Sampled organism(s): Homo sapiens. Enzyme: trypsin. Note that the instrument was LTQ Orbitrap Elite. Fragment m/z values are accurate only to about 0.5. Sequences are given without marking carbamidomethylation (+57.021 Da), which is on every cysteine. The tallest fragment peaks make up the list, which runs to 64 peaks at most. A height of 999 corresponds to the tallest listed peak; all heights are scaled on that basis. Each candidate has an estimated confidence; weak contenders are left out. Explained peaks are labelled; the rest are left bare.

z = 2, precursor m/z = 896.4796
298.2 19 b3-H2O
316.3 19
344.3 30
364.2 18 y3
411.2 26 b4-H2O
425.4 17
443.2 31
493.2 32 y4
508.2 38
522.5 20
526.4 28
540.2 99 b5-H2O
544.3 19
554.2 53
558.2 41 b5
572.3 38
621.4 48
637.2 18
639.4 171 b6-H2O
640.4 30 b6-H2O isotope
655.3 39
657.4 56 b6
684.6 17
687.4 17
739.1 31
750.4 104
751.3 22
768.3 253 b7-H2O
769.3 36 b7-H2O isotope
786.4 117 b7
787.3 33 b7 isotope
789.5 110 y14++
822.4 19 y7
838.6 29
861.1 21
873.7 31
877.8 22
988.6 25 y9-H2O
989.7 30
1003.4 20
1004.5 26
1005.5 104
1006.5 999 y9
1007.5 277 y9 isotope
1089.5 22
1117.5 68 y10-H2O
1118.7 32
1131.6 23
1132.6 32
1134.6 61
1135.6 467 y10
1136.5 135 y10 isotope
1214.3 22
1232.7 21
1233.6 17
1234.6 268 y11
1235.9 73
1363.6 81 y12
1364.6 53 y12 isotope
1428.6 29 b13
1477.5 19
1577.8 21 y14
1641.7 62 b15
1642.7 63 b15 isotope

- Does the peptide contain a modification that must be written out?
  Yes, the peptide carries a SILAC label on K16.

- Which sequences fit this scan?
  TITLEVEPSDTIENVK(+4.03) (0.99)